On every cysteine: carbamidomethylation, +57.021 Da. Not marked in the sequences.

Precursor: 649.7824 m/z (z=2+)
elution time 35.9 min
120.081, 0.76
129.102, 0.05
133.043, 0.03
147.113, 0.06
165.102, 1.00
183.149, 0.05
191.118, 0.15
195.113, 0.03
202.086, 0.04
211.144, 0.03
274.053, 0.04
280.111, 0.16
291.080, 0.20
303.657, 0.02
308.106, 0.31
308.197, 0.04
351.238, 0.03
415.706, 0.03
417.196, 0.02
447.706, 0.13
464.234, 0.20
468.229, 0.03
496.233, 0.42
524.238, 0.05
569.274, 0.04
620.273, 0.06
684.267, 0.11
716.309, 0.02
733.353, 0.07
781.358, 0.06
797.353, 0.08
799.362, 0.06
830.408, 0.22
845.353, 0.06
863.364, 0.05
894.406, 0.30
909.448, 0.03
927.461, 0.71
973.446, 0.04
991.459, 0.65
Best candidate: FCPPLCTM(ox)EK 99%
Calculated monoisotopic mass: 1297.5505 Da; Precursor mass error: -0.2 ppm; Intensity explained: 73%; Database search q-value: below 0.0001; Protein: Isobutyryl-CoA dehydrogenase, mitochondrial (ACAD8, Q9UKU7); Residues: 145-154; Protein's organism: Homo sapiens; Order not shown by the fragments: F1-C2, T7-E9
Ions assigned: 120.081 (Imm-F), 129.102 (y1-H2O), 133.043 (Imm-C(cam)), 147.113 (y1), 183.149 (PL-CO internal), 195.113 (PP internal), 211.144 (PL internal), 280.111 (a2), 308.106 (b2), 308.197 (PPL internal), 415.706 (y7-CH4SO^2+), 447.706 (y7^2+), 464.234 (y8-CH4SO^2+), 468.229 (CPPL internal), 496.233 (y8^2+), 524.238 (y4), 569.274 (PPLCT internal), 620.273 (y5-CH4SO), 684.267 (y5), 716.309 (PPLCTM(ox) internal), 733.353 (y6-CH4SO), 797.353 (y6), 830.408 (y7-CH4SO), 894.406 (y7), 927.461 (y8-CH4SO), 973.446 (y8-H2O), 991.459 (y8)

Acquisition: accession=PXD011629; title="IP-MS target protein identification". Experimental condition: material: SDS-PAGE gel band of immunoprecipitate; treatment: immunoprecipitation with monoclonal antibody; extract: antibody pull-down, in-gel digest. Enzyme used for proteolysis: trypsin. How were the ions fragmented? By HCD.